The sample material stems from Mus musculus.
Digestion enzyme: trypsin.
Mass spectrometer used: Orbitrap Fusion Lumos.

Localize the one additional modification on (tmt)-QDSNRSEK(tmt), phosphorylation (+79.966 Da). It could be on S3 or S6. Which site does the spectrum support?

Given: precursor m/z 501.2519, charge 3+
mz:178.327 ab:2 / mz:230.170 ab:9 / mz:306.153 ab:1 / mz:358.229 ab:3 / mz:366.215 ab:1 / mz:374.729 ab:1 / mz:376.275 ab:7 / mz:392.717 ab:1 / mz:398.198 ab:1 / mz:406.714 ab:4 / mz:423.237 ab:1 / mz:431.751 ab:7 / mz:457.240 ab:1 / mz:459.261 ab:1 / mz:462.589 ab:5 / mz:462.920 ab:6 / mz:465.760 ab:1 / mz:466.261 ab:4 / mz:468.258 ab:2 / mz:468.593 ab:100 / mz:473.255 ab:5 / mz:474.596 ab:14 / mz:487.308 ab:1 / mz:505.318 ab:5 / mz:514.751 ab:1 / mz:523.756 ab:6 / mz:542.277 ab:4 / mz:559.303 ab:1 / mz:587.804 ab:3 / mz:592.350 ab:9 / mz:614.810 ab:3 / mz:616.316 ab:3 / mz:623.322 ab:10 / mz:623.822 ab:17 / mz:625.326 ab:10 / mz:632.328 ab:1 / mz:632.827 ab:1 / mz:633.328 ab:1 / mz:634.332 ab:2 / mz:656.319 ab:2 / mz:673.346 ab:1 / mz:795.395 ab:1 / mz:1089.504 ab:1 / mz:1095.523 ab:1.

Ion evidence (y(4)(2+) at 374.729, y(5)(2+) at 431.751 and y(3) at 592.350) fits S3, not S6. The site is S3, that is, (tmt)-QDS(ph)NRSEK(tmt).

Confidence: 99%
Marked peaks: 376.275 -> y(1), 505.318 -> y(2), 592.350 -> y(3), 374.729 -> y(4)(2+), 431.751 -> y(5)(2+), 358.229 -> b(1), 473.255 -> b(2), 487.308 -> y(2)-H2O, 366.215 -> y(4)-NH3(2+), 423.237 -> y(5)-NH3(2+), 466.261 -> y(6)-H3PO4(2+), 542.277 -> b(3)-H3PO4, 656.319 -> b(4)-H3PO4, 406.714 -> b(5)-H3PO4(2+), 514.751 -> b(7)-H3PO4(2+), 468.593 -> parent-H3PO4(3+), 230.170 -> cleaved tag